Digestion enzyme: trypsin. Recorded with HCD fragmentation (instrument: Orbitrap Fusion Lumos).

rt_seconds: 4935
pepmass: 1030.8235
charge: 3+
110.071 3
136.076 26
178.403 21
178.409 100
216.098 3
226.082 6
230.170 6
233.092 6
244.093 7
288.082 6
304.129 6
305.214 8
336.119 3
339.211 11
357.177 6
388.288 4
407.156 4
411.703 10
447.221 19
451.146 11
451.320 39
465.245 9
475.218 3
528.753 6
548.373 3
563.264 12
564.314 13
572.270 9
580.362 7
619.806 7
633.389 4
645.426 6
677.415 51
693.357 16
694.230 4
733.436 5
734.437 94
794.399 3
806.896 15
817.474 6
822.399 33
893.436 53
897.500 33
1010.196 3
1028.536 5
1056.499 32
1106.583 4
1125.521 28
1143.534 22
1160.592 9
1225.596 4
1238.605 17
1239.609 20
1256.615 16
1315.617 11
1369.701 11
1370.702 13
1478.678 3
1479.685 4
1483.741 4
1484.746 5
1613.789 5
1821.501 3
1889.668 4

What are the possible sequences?
[+304.2071]-C[+57.0215]VEEAYSLLNEYGDDMYGPEK[+304.2071]
Reliability: 99%

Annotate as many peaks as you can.
136.076 Imm-Y, 216.098 int(NE-CO), 226.082 int(NE-H2O), 244.093 int(NE), 288.082 int(GDD), 305.214 tag ion, 336.119 int(YGD), 339.211 y3++, 357.177 int(LNE), 407.156 int(NEY), 451.146 int(YGDD), 451.320 y1, 465.245 b1, 564.314 b2, 580.362 y2, 677.415 y3, 693.357 b3, 734.437 y4, 794.399 a4, 822.399 b4, 893.436 b5, 897.500 y5, 1028.536 y6, 1056.499 b6, 1125.521 b7-H2O, 1143.534 b7, 1238.605 b8-H2O, 1239.609 b8-H2O M+1, 1256.615 b8, 1315.617 y9, 1369.701 b9, 1370.702 b9 M+1, 1478.678 y10, 1479.685 y10 M+1, 1483.741 b10, 1484.746 b10 M+1

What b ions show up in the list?
b1, b2, b3, b4, b5, b6, b7, b8, b9 and b10.

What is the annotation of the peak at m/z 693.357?
m/z 693.357 corresponds to b3, i.e. the first 3 residues (CVE), charge 1+.

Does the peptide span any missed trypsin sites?
Zero missed sites.